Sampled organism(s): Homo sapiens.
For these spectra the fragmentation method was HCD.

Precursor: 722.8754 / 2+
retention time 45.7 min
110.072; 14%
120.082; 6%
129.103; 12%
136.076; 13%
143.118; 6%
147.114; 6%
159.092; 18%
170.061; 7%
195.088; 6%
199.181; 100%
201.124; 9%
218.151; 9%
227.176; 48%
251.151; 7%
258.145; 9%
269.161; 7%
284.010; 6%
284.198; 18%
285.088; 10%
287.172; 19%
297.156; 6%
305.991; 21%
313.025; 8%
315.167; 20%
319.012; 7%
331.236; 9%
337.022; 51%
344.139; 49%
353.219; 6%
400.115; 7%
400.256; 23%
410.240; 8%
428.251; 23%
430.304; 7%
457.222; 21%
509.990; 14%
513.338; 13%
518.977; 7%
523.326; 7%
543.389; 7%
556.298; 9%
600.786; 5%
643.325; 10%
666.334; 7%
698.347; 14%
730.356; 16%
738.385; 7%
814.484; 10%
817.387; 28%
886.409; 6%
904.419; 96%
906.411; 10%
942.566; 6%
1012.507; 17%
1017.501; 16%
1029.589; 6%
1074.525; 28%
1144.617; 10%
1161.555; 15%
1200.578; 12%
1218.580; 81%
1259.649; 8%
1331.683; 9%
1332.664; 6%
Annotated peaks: 110.07 (Imm-H); 195.09 (int HG); 199.18 (a2); 201.12 (int IS); 227.18 (b2); 251.15 (int LH); 258.15 (int LGS); 284.20 (b3); 315.17 (int LGSG); 344.14 (y3); 353.22 (b4-H2O); 400.26 (a5); 410.24 (b5-H2O); 428.25 (b5); 457.22 (y4); 523.33 (b6-H2O); 600.79 (y13-H2O(2+)); 643.33 (y6); 666.33 (y14(2+)); 730.36 (y7); 817.39 (y8); 886.41 (y9-H2O); 904.42 (y9); 1017.50 (y10); 1074.53 (y11); 1161.56 (y12); 1200.58 (y13-H2O); 1218.58 (y13)
Best candidate: ILGSGISSSSVLHGM
Posterior probability: 99%
Formula: C61H105N17O21S
Monoisotopic mass: 1443.7392 Da
Error: -2.0 ppm
Explained intensity: 64%
From protein: T-complex protein 1 subunit theta (CCT8, P50990)
Order taken from the database: S10-V11, H13-M15